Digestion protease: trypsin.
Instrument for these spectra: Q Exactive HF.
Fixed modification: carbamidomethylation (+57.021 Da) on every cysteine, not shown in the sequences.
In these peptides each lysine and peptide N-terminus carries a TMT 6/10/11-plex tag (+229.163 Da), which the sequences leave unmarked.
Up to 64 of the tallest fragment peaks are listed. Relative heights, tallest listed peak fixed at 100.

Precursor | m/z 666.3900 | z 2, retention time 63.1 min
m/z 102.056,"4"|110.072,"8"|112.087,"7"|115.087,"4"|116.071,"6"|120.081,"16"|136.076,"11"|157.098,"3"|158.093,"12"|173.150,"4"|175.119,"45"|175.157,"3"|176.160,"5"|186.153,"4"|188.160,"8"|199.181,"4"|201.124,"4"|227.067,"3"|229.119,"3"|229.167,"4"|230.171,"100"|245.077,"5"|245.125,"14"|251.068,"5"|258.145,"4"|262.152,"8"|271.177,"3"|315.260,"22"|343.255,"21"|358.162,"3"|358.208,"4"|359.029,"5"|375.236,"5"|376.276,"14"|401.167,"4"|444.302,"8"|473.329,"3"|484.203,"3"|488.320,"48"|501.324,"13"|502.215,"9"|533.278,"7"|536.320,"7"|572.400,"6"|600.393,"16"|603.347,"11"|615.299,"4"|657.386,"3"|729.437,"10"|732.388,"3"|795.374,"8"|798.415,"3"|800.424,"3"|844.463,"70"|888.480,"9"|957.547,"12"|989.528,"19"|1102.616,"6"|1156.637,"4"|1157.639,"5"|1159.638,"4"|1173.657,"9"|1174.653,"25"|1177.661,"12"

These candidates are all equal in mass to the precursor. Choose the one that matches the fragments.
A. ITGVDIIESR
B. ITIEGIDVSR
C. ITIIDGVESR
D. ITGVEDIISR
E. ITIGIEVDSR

It is D, ITGVEDIISR. b and y ions that find a matching peak: 10 for A, 7 for B, 7 for C, 15 for D and 7 for E.

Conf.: almost certain
Fragment assignments:
- 175.119: y1
- 262.152: y2
- 375.236: y3
- 488.320: y4
- 603.347: y5
- 732.388: y6
- 888.480: y8
- 989.528: y9
- 343.255: b1
- 444.302: b2
- 501.324: b3
- 600.393: b4
- 729.437: b5
- 844.463: b6
- 957.547: b7
- 158.093: y1-NH3
- 245.125: y2-NH3
- 358.208: y3-NH3
- 315.260: a1
- 473.329: a3
- 572.400: a4
- 657.386: precursor-H2O(2+)
- 157.098: int GV
- 201.124: int IS
- 227.067: int ED-H2O
- 229.119: int VE
- 245.077: int ED
- 258.145: int TGV
- 358.162: int EDI
- 401.167: int GVED
- 102.056: imm(E)
- 112.087: imm(R-NH3)
- 230.171: intact tag